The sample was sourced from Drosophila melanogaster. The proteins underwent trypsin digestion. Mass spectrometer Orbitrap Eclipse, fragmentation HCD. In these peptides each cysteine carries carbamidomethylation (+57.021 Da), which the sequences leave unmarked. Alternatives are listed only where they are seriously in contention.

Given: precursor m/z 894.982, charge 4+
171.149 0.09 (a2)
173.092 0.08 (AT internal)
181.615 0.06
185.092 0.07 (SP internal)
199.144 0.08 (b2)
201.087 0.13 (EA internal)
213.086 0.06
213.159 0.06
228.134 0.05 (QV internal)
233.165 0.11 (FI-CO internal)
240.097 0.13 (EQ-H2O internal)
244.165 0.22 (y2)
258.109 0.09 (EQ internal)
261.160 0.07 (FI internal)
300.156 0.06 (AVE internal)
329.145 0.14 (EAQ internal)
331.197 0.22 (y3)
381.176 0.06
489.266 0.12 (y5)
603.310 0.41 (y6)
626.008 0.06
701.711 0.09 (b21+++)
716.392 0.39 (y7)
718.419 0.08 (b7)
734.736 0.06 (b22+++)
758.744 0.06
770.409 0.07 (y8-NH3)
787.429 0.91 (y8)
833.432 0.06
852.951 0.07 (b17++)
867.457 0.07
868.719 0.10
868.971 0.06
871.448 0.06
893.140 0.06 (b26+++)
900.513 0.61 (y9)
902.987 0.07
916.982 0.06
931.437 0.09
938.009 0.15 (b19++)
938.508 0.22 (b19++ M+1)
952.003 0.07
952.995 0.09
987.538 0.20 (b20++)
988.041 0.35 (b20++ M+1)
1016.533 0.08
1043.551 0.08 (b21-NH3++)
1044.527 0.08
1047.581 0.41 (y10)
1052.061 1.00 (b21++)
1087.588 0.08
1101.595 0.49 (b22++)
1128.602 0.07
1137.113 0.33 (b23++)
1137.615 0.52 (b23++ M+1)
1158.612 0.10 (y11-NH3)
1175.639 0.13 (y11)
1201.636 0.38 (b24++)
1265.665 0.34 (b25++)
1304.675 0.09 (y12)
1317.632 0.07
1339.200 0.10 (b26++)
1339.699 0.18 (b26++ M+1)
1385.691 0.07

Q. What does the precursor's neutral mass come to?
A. That works out to 3575.899 Da: (m/z − 1.00728) × 4.

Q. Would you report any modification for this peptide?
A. Modifications to report: none.

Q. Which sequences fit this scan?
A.
  VVATPHLGASTSEAQVRVAVEVAEQFIALNGTSPK - confident, 99%

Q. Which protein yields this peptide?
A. GH03305p (Phgdh, Q9VKI8), residues 281 to 315.

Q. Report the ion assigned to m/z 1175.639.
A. What appears at m/z 1175.639 is y11, namely the last 11 residues (QFIALNGTSPK), charge 1+.

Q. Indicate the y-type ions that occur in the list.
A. y2, y3, y5, y6, y7, y8, y9, y10, y11 and y12.

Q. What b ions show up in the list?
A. b2, b7, b17, b19, b20, b21, b22, b23, b24, b25 and b26.